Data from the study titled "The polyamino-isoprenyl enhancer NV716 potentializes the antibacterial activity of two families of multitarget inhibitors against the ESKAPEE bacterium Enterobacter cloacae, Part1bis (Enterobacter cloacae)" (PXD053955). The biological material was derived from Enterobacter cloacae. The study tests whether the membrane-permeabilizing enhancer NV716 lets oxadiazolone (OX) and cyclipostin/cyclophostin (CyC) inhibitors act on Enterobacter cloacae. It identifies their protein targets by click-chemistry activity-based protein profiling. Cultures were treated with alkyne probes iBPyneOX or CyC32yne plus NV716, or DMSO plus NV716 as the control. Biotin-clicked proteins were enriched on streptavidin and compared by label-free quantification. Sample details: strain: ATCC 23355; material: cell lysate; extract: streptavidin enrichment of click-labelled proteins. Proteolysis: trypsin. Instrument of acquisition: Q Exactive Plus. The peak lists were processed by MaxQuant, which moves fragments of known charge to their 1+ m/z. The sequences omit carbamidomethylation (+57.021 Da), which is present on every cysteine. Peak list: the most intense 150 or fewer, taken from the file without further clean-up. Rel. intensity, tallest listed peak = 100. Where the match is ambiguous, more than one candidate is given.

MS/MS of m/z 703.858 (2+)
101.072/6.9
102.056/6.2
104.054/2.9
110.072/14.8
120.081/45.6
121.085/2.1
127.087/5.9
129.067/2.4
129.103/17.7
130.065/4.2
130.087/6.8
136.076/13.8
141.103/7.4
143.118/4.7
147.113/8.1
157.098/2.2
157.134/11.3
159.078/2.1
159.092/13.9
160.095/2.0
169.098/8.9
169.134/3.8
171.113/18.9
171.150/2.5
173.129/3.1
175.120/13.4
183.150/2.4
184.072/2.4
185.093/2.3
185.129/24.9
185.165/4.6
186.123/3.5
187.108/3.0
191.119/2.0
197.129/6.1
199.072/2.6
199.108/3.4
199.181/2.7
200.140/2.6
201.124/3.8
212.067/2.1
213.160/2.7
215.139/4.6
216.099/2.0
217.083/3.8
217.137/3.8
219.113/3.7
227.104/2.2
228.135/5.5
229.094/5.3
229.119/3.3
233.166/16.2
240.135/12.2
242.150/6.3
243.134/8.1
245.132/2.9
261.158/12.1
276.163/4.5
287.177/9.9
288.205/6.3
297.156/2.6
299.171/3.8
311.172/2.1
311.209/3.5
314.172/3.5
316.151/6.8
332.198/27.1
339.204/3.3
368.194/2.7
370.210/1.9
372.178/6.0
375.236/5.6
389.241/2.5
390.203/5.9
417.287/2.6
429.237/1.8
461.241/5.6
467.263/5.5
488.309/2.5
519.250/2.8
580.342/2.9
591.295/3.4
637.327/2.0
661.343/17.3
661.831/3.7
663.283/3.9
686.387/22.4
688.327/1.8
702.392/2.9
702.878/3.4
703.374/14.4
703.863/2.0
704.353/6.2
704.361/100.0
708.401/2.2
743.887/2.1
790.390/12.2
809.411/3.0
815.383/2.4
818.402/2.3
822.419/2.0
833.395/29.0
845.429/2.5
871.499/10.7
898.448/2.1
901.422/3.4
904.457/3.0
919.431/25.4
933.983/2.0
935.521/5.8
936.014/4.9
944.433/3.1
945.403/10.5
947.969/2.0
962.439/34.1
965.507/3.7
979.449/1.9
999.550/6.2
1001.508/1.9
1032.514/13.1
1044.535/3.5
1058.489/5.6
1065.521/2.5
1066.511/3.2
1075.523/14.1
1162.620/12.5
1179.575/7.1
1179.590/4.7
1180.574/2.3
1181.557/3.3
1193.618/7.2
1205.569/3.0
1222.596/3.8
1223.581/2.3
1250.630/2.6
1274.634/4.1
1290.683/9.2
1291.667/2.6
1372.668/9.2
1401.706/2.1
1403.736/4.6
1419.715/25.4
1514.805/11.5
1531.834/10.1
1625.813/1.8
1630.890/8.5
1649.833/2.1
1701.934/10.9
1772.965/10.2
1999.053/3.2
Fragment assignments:
175.120,y1 +R
833.395,y6
962.439,y7 +E
1075.523,y8 +L
1222.596,y9 +F
185.129,b2 +IA
332.198,b3 +F
815.383,y6-H2O
944.433,y7-H2O
1058.489,y8-NH3
1205.569,y9-NH3
157.134,a2
703.863,precursor++
372.178,internal LEE
390.203,internal FLE
461.241,internal AFLE
519.250,internal FLEE
102.056,Imm-E
120.081,Imm-F
121.085,Imm-F isotope
Top hit: IAFLEEPCK(+43.01)TR - 0.60; none of these - 0.40